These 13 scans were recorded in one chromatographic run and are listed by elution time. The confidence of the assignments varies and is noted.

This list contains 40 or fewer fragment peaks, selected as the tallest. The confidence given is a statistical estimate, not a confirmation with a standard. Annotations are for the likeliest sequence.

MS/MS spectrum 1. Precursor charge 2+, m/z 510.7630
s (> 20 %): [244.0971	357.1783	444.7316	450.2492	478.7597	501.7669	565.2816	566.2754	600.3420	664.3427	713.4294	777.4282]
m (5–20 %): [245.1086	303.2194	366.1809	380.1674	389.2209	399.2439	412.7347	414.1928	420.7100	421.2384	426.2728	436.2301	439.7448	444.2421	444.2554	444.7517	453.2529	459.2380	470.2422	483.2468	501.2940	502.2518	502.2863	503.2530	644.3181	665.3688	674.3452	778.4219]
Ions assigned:
| m/z | ion |
|---|---|
| 303.2194 | y2 |
| 450.2492 | y3 |
| 565.2816 | y4 |
| 664.3427 | y5 |
| 777.4282 | y6 |
| 389.2209 | y6^2 |
| 453.2529 | y7^2 |
| 244.0971 | b2 |
| 357.1783 | b3 |
| 444.2421 | y7-H2O^2 |
| 444.7316 | y7-NH3^2 |
| 501.7669 | parent-H2O^2 |
| 502.2518 | parent-NH3^2 |
ID: DQLVDM(+15.99)KR
Chance of being right: 0.99
Alternative assignments: none found
Monoisotopic mass: 1019.5070 Da; Bonds covered: 6 of 7; Organism: Bos taurus; Measured neutral mass: 1019.511 Da

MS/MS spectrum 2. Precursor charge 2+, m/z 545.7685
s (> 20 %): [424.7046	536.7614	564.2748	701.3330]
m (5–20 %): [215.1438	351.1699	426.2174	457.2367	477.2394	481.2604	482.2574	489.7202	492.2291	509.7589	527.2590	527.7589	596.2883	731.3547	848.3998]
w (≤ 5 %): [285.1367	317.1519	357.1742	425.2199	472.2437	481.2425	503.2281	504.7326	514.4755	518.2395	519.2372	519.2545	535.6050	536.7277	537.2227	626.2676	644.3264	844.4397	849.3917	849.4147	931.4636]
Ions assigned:
| m/z | ion |
|---|---|
| 477.2394 | y5 |
| 564.2748 | y6 |
| 848.3998 | y8 |
| 424.7046 | y8^2 |
| 481.2425 | y9^2 |
| 527.2590 | b4 |
| 701.3330 | b6 |
| 351.1699 | b6^2 |
| 472.2437 | y9-H2O^2 |
| 596.2883 | b5-H2O |
| 536.7614 | parent-H2O^2 |
| 285.1367 | int. FH |
ID: ELFHSSSGAR
Chance of being right: 0.99
Alternative assignments: none found
Monoisotopic mass: 1089.5203 Da; Bonds covered: 5 of 9; Organism: Bos taurus; Measured neutral mass: 1089.522 Da

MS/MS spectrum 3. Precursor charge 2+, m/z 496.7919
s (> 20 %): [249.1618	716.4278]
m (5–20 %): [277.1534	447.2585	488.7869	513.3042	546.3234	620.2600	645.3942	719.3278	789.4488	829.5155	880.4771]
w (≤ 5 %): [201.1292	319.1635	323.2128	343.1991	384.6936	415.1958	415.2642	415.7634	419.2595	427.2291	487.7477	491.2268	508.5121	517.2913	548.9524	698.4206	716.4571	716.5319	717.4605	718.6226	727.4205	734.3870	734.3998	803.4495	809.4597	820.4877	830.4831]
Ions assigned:
| m/z | ion |
|---|---|
| 645.3942 | y7 |
| 716.4278 | y8 |
| 277.1534 | b2 |
| 789.4488 | b8 |
| 698.4206 | y8-H2O |
| 249.1618 | a2 |
ID: LYAIGSLAGK
Chance of being right: 0.85
Alternative assignments: none found
Monoisotopic mass: 991.5702 Da; Bonds covered: 3 of 9; Organism: Bos taurus; Measured neutral mass: 991.569 Da

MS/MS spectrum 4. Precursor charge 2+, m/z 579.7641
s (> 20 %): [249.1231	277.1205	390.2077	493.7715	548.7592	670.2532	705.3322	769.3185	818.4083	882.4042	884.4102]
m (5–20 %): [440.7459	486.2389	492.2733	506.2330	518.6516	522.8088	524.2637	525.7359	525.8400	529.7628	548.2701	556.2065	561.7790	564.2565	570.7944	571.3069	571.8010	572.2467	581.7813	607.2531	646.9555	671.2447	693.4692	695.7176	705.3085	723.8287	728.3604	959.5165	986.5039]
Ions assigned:
| m/z | ion |
|---|---|
| 556.2065 | y4 |
| 670.2532 | y5 |
| 769.3185 | y6 |
| 882.4042 | y7 |
| 506.2330 | y8^2 |
| 277.1205 | b2 |
| 390.2077 | b3 |
| 818.4083 | y7-CH4SO |
| 249.1231 | a2 |
ID: FEIVNM(+15.99)DM(+15.99)K
Chance of being right: 0.99
Alternative assignments: none found
Monoisotopic mass: 1157.5097 Da; Bonds covered: 5 of 8; Organism: Bos taurus; Measured neutral mass: 1157.514 Da

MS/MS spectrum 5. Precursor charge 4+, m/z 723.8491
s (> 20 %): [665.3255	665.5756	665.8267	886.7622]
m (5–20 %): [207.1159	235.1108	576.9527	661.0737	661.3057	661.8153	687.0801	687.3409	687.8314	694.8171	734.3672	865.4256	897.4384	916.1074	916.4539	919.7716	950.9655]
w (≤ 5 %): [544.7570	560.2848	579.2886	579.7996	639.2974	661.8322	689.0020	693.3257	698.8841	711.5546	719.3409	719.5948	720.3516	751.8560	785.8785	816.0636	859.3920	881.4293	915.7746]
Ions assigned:
| m/z | ion |
|---|---|
| 207.1159 | y6^3 |
| 734.3672 | y7 |
| 897.4384 | y8 |
| 579.2886 | y10^2 |
| 785.8785 | y14^2 |
| 576.9527 | y16^3 |
| 950.9655 | y18^2 |
| 816.0636 | y23^3 |
| 886.7622 | y25^3 |
| 665.3255 | y25^4 |
| 915.7746 | y26^3 |
| 687.0801 | y26^4 |
| 235.1108 | b2 |
| 661.8153 | b13^2 |
| 916.1074 | b26^3 |
| 859.3920 | b17-H2O^2 |
| 719.3409 | parent-H2O^4 |
| 719.5948 | parent-NH3^4 |
| 665.5756 | y25^4 isotope |
| 665.8267 | y25^4 2nd isotope |
ID: FSPDGNRFATASADGQIFIYDGKTGEK
Chance of being right: 0.90
Alternative assignments: none found
Monoisotopic mass: 2891.3726 Da; Bonds covered: 11 of 26; Organism: Bos taurus; Measured neutral mass: 2891.367 Da

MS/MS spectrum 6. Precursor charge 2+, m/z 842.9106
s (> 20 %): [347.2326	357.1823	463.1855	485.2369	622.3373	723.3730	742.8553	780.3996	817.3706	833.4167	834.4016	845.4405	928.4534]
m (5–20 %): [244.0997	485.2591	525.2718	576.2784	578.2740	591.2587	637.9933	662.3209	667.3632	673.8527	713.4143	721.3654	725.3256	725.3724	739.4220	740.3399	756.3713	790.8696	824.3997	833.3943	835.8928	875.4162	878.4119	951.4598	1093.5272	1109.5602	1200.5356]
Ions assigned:
| m/z | ion |
|---|---|
| 622.3373 | y5 |
| 723.3730 | y6 |
| 780.3996 | y7 |
| 1109.5602 | y10 |
| 742.8553 | y13^2 |
| 463.1855 | b4 |
| 834.4016 | parent-NH3^2 |
ID: TVM(+15.99)DIDTLGTFNVSR
Chance of being right: 0.90
Alternative assignments: none found
Monoisotopic mass: 1683.8138 Da; Bonds covered: 6 of 14; Organism: Bos taurus; Measured neutral mass: 1683.807 Da

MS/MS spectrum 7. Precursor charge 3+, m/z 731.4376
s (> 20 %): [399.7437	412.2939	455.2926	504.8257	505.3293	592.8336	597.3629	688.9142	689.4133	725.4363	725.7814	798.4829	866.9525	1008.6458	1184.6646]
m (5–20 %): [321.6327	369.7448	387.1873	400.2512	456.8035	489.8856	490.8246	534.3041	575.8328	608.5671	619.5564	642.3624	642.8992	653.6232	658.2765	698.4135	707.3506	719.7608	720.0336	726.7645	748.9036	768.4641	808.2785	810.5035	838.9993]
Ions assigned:
| m/z | ion |
|---|---|
| 798.4829 | y7 |
| 399.7437 | y7^2 |
| 1184.6646 | y11 |
| 592.8336 | y11^2 |
| 642.3624 | y12^2 |
| 412.2939 | b4 |
| 810.5035 | b8 |
| 455.2926 | b9^2 |
| 1008.6458 | b10 |
| 504.8257 | b10^2 |
| 688.9142 | b14-H2O^2 |
| 725.4363 | parent-H2O^3 |
| 387.1873 | int. PSTT |
| 597.3629 | int. PSTIVV |
| 689.4133 | b14-H2O^2 isotope |
ID: KLGIPSTIVVPSTTPALTIQR
Chance of being right: 0.90
Alternative assignments: none found
Monoisotopic mass: 2191.2940 Da; Bonds covered: 5 of 20; Organism: Bos taurus; Measured neutral mass: 2191.291 Da

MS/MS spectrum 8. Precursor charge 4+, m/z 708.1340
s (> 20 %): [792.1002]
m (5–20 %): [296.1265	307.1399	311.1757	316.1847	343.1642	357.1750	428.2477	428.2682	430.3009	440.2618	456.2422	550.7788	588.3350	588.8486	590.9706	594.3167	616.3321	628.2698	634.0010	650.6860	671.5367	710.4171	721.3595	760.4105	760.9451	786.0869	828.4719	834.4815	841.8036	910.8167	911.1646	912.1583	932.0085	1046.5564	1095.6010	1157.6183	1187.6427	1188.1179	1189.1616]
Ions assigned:
| m/z | ion |
|---|---|
| 834.4815 | y7 |
| 588.3350 | y10^2 |
| 932.0085 | y16^2 |
| 1095.6010 | y19^2 |
| 1187.6427 | y21^2 |
| 792.1002 | y21^3 |
| 910.8167 | y25^3 |
| 343.1642 | b4 |
| 456.2422 | b5 |
| 1046.5564 | b20-H2O^2 |
ID: VGDAIPSVEVFEKEPGNKVNLAELFK
Chance of being right: 0.90
Alternative assignments: none found
Monoisotopic mass: 2828.4960 Da; Bonds covered: 7 of 25; Organism: Bos taurus; Measured neutral mass: 2828.507 Da

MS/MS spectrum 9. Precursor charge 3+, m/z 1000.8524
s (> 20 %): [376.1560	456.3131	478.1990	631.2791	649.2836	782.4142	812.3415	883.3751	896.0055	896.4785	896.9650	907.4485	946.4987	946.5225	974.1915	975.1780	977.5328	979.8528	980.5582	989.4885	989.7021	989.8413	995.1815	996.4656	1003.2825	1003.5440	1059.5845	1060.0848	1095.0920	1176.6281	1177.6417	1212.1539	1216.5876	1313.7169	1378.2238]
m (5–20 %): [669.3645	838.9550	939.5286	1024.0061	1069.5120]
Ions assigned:
| m/z | ion |
|---|---|
| 456.3131 | y4 |
| 946.5225 | y8 |
| 782.4142 | y13^2 |
| 838.9550 | y14^2 |
| 946.4987 | y16^2 |
| 1059.5845 | y18^2 |
| 1095.0920 | y19^2 |
| 1176.6281 | y20^2 |
| 1212.1539 | y21^2 |
| 376.1560 | b3 |
| 649.2836 | b6 |
| 812.3415 | b7 |
| 883.3751 | b8 |
| 996.4656 | b9 |
| 896.9650 | b16^2 |
| 631.2791 | b6-H2O |
| 995.1815 | parent-NH3^3 |
| 1060.0848 | y18^2 isotope |
ID: M(+15.99)VETTAYALLTNLNLKDM(+15.99)NYVNPVIK
Chance of being right: 0.90
Alternative assignments: none found
Monoisotopic mass: 2999.5348 Da; Bonds covered: 12 of 25; Organism: Bos taurus; Measured neutral mass: 2999.535 Da

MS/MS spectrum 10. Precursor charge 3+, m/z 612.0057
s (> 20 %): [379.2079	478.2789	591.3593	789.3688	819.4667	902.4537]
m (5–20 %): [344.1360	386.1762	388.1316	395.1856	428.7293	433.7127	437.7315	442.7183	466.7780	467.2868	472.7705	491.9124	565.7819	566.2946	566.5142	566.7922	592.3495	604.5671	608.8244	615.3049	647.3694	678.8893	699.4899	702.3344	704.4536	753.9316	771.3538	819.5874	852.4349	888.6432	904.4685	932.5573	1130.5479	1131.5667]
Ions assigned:
| m/z | ion |
|---|---|
| 379.2079 | y3 |
| 478.2789 | y4 |
| 591.3593 | y5 |
| 819.4667 | y7 |
| 932.5573 | y8 |
| 466.7780 | y8^2 |
| 902.4537 | b7 |
ID: M(+15.99)DWLQLVLEVLVFGR
Chance of being right: 0.85
Alternative assignments: none found
Monoisotopic mass: 1832.9859 Da; Bonds covered: 5 of 14; Organism: Bos taurus; Measured neutral mass: 1832.995 Da

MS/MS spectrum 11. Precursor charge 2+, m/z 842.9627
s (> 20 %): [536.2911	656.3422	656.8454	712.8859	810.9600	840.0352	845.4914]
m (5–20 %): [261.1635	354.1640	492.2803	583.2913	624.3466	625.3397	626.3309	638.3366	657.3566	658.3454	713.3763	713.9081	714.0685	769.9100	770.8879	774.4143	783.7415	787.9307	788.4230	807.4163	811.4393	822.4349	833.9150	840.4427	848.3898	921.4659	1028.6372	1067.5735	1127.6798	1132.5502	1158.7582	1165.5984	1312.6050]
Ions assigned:
| m/z | ion |
|---|---|
| 536.2911 | y4 |
| 807.4163 | y6 |
| 1067.5735 | y8 |
| 656.3422 | y10^2 |
| 712.8859 | y11^2 |
| 261.1635 | b2 |
| 713.3763 | b11^2 |
| 769.9100 | b12^2 |
| 656.8454 | y10^2 isotope |
ID: FLLPFIFRDM(+15.99)ELK
Chance of being right: 0.99
Alternative assignments: none found
Monoisotopic mass: 1683.9058 Da; Bonds covered: 7 of 12; Organism: Bos taurus; Measured neutral mass: 1683.911 Da

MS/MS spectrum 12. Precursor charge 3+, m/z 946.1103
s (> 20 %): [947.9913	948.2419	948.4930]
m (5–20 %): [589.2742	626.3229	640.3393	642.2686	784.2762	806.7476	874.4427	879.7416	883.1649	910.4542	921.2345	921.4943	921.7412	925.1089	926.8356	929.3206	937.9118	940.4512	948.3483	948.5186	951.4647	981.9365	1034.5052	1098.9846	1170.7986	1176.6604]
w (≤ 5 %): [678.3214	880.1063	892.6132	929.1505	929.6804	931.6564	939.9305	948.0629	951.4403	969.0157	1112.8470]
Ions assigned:
| m/z | ion |
|---|---|
| 640.3393 | y6 |
| 874.4427 | y8 |
| 642.2686 | b5 |
| 981.9365 | b16^2 |
| 1098.9846 | b18^2 |
ID: SLM(+15.99)FM(+15.99)QWGQLLDHDLDFSPEPAAR
Chance of being right: 0.60
Alternative assignments: none found
Measured neutral mass: 2835.309 Da

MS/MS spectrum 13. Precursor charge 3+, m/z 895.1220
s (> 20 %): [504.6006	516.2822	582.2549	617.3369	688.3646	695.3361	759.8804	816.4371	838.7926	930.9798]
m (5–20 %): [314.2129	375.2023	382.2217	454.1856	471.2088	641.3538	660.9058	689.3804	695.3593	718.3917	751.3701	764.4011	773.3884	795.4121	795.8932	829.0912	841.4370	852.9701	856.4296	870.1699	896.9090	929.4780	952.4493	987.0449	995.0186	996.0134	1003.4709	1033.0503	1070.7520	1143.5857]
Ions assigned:
| m/z | ion |
|---|---|
| 516.2822 | y4 |
| 617.3369 | y5 |
| 688.3646 | y6 |
| 816.4371 | y7 |
| 759.8804 | y13^2 |
| 795.4121 | y14^2 |
| 930.9798 | y17^2 |
| 995.0186 | y18^2 |
| 454.1856 | b4 |
| 582.2549 | b5 |
| 695.3361 | b6 |
| 751.3701 | y13-NH3^2 |
ID: (-17.03)-QNLDQLQASLAPYAEELQATVNQR
Chance of being right: 0.90
Alternative assignments: none found
Monoisotopic mass: 2682.3249 Da; Bonds covered: 10 of 23; Organism: Bos taurus; Measured neutral mass: 2682.344 Da

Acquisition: This one is from Bos taurus. Microbial cells washed off faeces with tert-butanol/Tween buffer, bead-beaten in SDS lysis buffer, cleaned by SDS-PAGE, in-gel trypsin digestion; nano-LC-MS/MS on a timsTOF Pro. Experimental condition: material: feces; setting: rewilded free-ranging herd, forest and coastal foraging; extract: microbial cell protein, in-gel tryptic digest. Proteolysis: trypsin. The peptides were measured on timsTOF Pro.